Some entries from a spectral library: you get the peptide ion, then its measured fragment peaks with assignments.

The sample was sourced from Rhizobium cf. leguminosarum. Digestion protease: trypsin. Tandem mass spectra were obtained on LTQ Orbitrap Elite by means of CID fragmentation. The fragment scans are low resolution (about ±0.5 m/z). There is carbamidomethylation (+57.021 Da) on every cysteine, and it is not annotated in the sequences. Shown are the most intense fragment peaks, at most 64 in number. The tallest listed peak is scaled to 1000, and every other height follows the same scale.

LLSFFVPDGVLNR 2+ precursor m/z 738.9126
296.00 | 19
313.98 | 20
363.99 | 22
381.94 | 29
402.09 | 36 <y3>
443.11 | 29 <b4-H2O>
453.10 | 20
463.15 | 45
477.11 | 28
481.08 | 38
495.16 | 29
523.17 | 18
528.18 | 17
558.18 | 38 <y5>
576.18 | 119
577.17 | 32
582.24 | 18
590.26 | 42 <b5-H2O>
594.21 | 67
595.32 | 18
608.16 | 62
616.98 | 23
625.82 | 53 <y11²⁺>
626.17 | 32
662.26 | 28
677.10 | 38
679.30 | 38
687.40 | 18
689.34 | 141 <b6-H2O>
690.28 | 38 <b6-H2O isotope>
704.35 | 22
707.34 | 272 <b6>
708.33 | 53 <b6 isotope>
720.33 | 29
721.22 | 38
729.77 | 69
730.29 | 28
770.34 | 1000 <y7>
771.30 | 210 <y7 isotope>
778.19 | 22
807.77 | 47
839.87 | 16
840.74 | 59
858.85 | 27
862.12 | 18
869.38 | 234 <y8>
870.33 | 74 <y8 isotope>
873.88 | 16
893.84 | 21
894.51 | 27
911.54 | 26
911.95 | 19
940.86 | 21
958.37 | 31 <b9-H2O>
959.28 | 31
1014.38 | 20
1014.90 | 29
1015.45 | 37
1016.51 | 199 <y9>
1017.42 | 48 <y9 isotope>
1163.55 | 40 <y10>
1164.57 | 26 <y10 isotope>
1250.60 | 49 <y11>
1251.60 | 41 <y11 isotope>
Estimated probability: 99%